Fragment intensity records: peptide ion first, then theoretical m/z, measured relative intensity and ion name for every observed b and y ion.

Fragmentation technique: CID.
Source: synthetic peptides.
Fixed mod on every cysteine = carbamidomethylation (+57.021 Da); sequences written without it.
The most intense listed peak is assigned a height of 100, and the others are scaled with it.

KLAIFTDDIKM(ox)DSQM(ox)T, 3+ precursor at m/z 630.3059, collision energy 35
242.19[2](b2) 267.10[9](y2) 287.19[1](b5^2+) 313.22[2](b3)
395.16[4](y3) 395.23[4](b7^2+) 426.31[7](b4) 436.68[2](y7^2+)
482.19[4](y4) 493.22[4](y8^2+) 509.28[4](b9^2+) 550.73[2](y9^2+)
573.33[9](b10^2+) 573.38[9](b5) 597.22[14](y5) 608.25[5](y10^2+)
646.85[1](b11^2+) 658.77[1](y11^2+) 674.42[3](b6) 704.36[25](b12^2+)
732.31[5](y12^2+) 744.25[4](y6) 747.88[17](b13^2+) 789.45[6](b7)
811.91[100](b14^2+) 824.37[2](y14^2+) 872.35[30](y7) 880.91[4](y15^2+)
885.43[58](b15^2+) 904.48[22](b8) 985.43[1](y8) 1017.56[10](b9)
1100.46[1](y9) 1145.66[1](b10) 1292.69[1](b11) 1494.75[1](b13)

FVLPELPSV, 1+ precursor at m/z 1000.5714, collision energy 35
302.17[5](y3) 360.23[2](b3) 415.26[5](y4) 457.28[1](b4)
544.30[1](y5) 586.32[15](b5) 641.35[77](y6) 699.41[100](b6)
754.43[25](y7) 796.46[5](b7) 853.50[1](y8) 883.49[5](b8)

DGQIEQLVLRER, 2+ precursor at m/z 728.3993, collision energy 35
301.11[2](b3) 304.16[1](y2) 393.25[1](y6^2+) 414.20[1](b4)
457.28[7](y7^2+) 460.26[1](y3) 521.80[1](y8^2+) 543.24[1](b5)
573.35[1](y4) 576.82[1](b10^2+) 578.35[1](y9^2+) 641.34[1](b11^2+)
642.38[1](y10^2+) 670.89[100](y11^2+) 671.30[100](b6) 672.42[3](y5)
784.38[1](b7) 785.50[1](y6) 883.45[1](b8) 913.56[1](y7)
996.54[1](b9) 1042.60[1](y8) 1152.64[1](b10) 1155.68[1](y9)
1281.68[4](b11) 1283.74[1](y10)

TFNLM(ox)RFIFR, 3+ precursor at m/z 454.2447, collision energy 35
161.60[1](y2^2+) 175.12[1](y1) 218.14[1](y3^2+) 249.12[10](b2)
322.19[2](y2) 363.17[1](b3) 369.72[2](y5^2+) 390.20[1](b6^2+)
435.27[6](y3) 443.24[5](y6^2+) 463.73[1](b7^2+) 476.25[1](b4)
499.78[5](y7^2+) 520.27[1](b8^2+) 556.81[100](y8^2+) 582.34[1](y4)
623.29[1](b5) 630.34[8](y9^2+) 738.44[1](y5) 779.39[1](b6)
926.46[1](b7)

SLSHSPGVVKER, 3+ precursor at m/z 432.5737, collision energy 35
152.58[1](y2^2+) 175.12[5](y1) 201.12[9](b2) 213.11[1](b4^2+)
216.63[1](y3^2+) 256.63[1](b5^2+) 266.17[6](y4^2+) 288.16[2](b3)
304.16[6](y2) 305.15[1](b6^2+) 315.70[1](y5^2+) 333.66[1](b7^2+)
344.21[2](y6^2+) 383.20[2](b8^2+) 392.74[7](y7^2+) 425.21[1](b4)
432.26[1](y3) 436.25[11](y8^2+) 504.78[25](y9^2+) 512.25[1](b5)
531.32[15](y4) 548.30[100](y10^2+) 561.30[2](b11^2+) 604.84[1](y11^2+)
609.30[1](b6) 630.39[2](y5) 666.32[3](b7) 687.41[2](y6)
765.39[5](b8) 784.47[12](y7) 864.46[1](b9) 871.50[6](y8)
992.55[1](b10) 1008.56[1](y9)

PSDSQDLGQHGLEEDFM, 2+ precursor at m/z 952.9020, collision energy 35
297.13[3](y2) 300.12[7](b3) 489.21[27](y8^2+) 515.21[13](b5)
533.23[9](b10^2+) 541.20[8](y4) 553.23[9](y9^2+) 561.74[10](b11^2+)
618.29[11](b12^2+) 630.24[35](b6) 638.29[30](y11^2+) 670.24[9](y5)
743.32[35](b7) 747.33[24](b14^2+) 783.32[16](y6) 800.34[9](b8)
803.35[81](y14^2+) 804.84[100](b15^2+) 840.34[26](y7) 860.86[28](y15^2+)
878.38[52](b16^2+) 904.38[57](y16^2+) 928.40[23](b9) 977.40[24](y8)
1065.46[33](b10) 1105.46[3](y9) 1122.48[10](b11) 1162.48[24](y10)
1235.57[26](b12) 1275.57[31](y11) 1364.61[21](b13) 1390.59[22](y12)
1493.65[8](b14) 1605.68[3](y14) 1608.68[10](b15)

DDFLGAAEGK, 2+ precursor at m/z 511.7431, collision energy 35
147.11[1](y1) 204.13[6](y2) 231.06[9](b2) 323.18[1](y7^2+)
333.18[7](y3) 378.13[36](b3) 396.72[11](y8^2+) 404.21[14](y4)
454.23[2](y9^2+) 475.25[8](y5) 491.21[56](b4) 532.27[100](y6)
548.24[6](b5) 619.27[9](b6) 645.36[39](y7) 690.31[6](b7)
792.43[24](y8) 819.35[8](b8) 876.37[1](b9) 907.45[1](y9)

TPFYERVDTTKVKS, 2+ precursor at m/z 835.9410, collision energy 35
234.14[1](y2) 333.21[4](y3) 346.18[2](b3) 439.25[1](y8^2+)
447.23[1](b7^2+) 461.31[3](y4) 504.74[2](b8^2+) 509.24[2](b4)
517.30[1](y9^2+) 555.27[1](b9^2+) 562.36[4](y5) 605.79[2](b10^2+)
638.28[2](b5) 663.36[19](y11^2+) 663.40[19](y6) 669.84[37](b11^2+)
719.37[64](b12^2+) 736.89[16](y12^2+) 778.43[6](y7) 783.42[100](b13^2+)
785.42[5](y13^2+) 794.38[4](b6) 877.50[1](y8) 893.45[4](b7)
1008.48[39](b8) 1033.60[6](y9) 1109.53[6](b9) 1162.64[2](y10)
1210.57[13](b10) 1325.71[2](y11) 1338.67[22](b11) 1437.74[11](b12)
1472.77[1](y12)

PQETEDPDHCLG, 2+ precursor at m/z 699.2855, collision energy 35
226.12[29](b2) 349.15[15](y3) 355.16[34](b3) 407.16[2](y7^2+)
456.21[14](b4) 486.21[42](y4) 522.21[4](y9^2+) 525.21[12](b9^2+)
585.25[29](b5) 601.24[8](y5) 605.23[100](b10^2+) 661.77[77](b11^2+)
698.29[1](y6) 700.28[1](b6) 797.33[2](b7) 813.32[36](y7)
912.36[20](b8) 942.36[13](y8) 1043.41[38](y9) 1049.42[28](b9)
1172.45[46](y10) 1209.45[2](b10) 1300.51[2](y11)

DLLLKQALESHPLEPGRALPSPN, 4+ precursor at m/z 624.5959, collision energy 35
229.12[1](b2) 230.11[4](y2) 292.19[1](b5^2+) 317.15[1](y3)
342.20[1](b3) 356.22[1](b6^2+) 406.22[1](y8^2+) 414.20[1](y4)
448.28[1](b8^2+) 449.25[1](b12^3+) 454.75[1](y9^2+) 455.29[1](b4)
462.25[1](y13^3+) 486.95[1](b13^3+) 491.26[1](y14^3+) 519.27[1](y10^2+)
527.28[1](y5) 534.27[1](y15^3+) 556.32[1](b10^2+) 562.31[1](b15^3+)
575.81[1](y11^2+) 583.38[1](b5) 595.65[1](y17^3+) 598.32[1](y6)
624.34[1](y12^2+) 633.35[1](b17^3+) 638.33[1](y18^3+) 673.38[1](b12^2+)
692.87[1](y13^2+) 711.44[1](b6) 718.73[1](y20^3+) 754.42[1](y7)
756.09[2](b21^3+) 756.42[100](y21^3+) 782.48[1](b7) 788.44[1](b22^3+)
794.44[3](b14^2+) 800.91[1](y15^2+) 811.44[1](y8) 857.45[1](y16^2+)
871.48[1](b16^2+) 895.56[1](b8) 908.49[1](y9) 949.53[1](b17^2+)
1024.60[1](b9) 1037.54[1](y10) 1041.59[1](b19^2+) 1077.59[1](y20^2+)
1111.64[1](b10) 1133.63[1](b21^2+) 1150.62[1](y11) 1247.67[1](y12)
1248.69[1](b11)

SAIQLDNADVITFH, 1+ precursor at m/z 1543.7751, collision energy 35
513.30[15](b5) 517.28[21](y4) 616.35[55](y5) 628.33[22](b6)
731.37[34](y6) 742.37[8](b7) 802.41[19](y7) 813.41[36](b8)
916.45[100](y8) 928.44[44](b9) 1027.51[99](b10) 1031.48[31](y9)
1140.59[82](b11) 1144.56[33](y10) 1241.64[27](b12) 1272.62[12](y11)
1385.71[29](y12) 1388.71[64](b13) 1456.74[1](y13)

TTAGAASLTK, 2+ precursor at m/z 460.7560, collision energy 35
147.11[3](y1) 203.10[12](b2) 248.16[2](y2) 260.16[1](y5^2+)
274.14[7](b3) 295.68[1](y6^2+) 324.19[1](y7^2+) 331.16[5](b4)
359.71[5](y8^2+) 361.24[2](y3) 402.20[9](b5) 410.23[5](y9^2+)
448.28[12](y4) 473.24[1](b6) 519.31[24](y5) 560.27[3](b7)
590.35[12](y6) 647.37[100](y7) 673.35[2](b8) 718.41[58](y8)
774.40[8](b9) 819.46[2](y9)

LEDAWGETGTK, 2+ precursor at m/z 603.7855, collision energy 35
243.13[28](b2) 248.16[1](y2) 268.14[1](y5^2+) 296.65[1](y6^2+)
305.18[4](y3) 358.16[21](b3) 389.69[2](y7^2+) 406.23[12](y4)
425.21[1](y8^2+) 429.20[22](b4) 482.72[2](y9^2+) 535.27[8](y5)
547.24[3](y10^2+) 592.29[91](y6) 615.28[18](b5) 672.30[4](b6)
778.37[71](y7) 801.34[5](b7) 849.41[21](y8) 902.39[3](b8)
959.41[1](b9) 964.44[100](y9) 1060.46[3](b10) 1093.48[5](y10)

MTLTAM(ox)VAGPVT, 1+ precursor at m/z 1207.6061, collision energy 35
346.18[1](b3) 373.21[1](y4) 444.25[1](y5) 518.26[1](b5)
543.31[6](y6) 665.30[3](b6) 690.35[9](y7) 761.39[10](y8)
764.37[16](b7) 835.41[19](b8) 862.43[6](y9) 892.43[23](b9)
975.52[15](y10) 989.48[9](b10) 1088.55[100](b11)